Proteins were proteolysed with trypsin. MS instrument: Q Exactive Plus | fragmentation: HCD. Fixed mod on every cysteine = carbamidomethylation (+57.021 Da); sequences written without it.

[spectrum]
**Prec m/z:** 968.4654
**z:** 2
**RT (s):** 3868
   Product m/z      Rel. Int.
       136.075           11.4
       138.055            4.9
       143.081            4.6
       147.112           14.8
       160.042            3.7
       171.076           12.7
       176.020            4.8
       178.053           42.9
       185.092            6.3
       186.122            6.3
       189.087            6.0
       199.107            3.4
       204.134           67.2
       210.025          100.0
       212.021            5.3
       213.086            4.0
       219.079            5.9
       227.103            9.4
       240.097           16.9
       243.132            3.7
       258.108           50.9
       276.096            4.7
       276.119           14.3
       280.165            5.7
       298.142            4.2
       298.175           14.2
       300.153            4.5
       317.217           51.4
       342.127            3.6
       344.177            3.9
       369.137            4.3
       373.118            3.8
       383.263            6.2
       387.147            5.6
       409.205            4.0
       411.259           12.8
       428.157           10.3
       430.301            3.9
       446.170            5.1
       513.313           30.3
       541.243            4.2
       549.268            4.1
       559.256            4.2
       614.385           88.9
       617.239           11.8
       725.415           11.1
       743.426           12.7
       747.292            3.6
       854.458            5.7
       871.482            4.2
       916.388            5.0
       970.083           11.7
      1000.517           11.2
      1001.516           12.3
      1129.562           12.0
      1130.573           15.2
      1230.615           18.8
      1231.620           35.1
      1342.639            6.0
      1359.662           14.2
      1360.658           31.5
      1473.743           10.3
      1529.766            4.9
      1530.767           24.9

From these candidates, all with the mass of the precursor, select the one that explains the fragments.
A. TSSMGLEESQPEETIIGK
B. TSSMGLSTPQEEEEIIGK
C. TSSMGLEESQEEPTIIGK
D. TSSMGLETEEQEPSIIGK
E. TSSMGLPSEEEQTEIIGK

Choice D (TSSMGLETEEQEPSIIGK).

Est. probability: 0.99
Marked peaks:
147.112	y1
204.134	y2
317.217	y3
430.301	y4
614.385	y6
743.426	y7
871.482	y8
1000.517	y9
1129.562	y10
1230.615	y11
1359.662	y12
1529.766	y14
189.087	b2
276.119	b3
186.122	y2-H2O
725.415	y7-H2O
854.458	y8-NH3
1342.639	y12-NH3
171.076	b2-H2O
258.108	b3-H2O
446.170	b5-H2O
559.256	b6-H2O
185.092	internal-PS
199.107	internal-EP-CO
219.079	internal-SM
227.103	internal-EP
243.132	internal-LE
280.165	internal-PSI-H2O
298.175	internal-PSI
300.153	internal-GLE
344.177	internal-LET
369.137	internal-EEQ-H2O
387.147	internal-EEQ
411.259	internal-PSII
1001.516	y9 isotope
1130.573	y10 isotope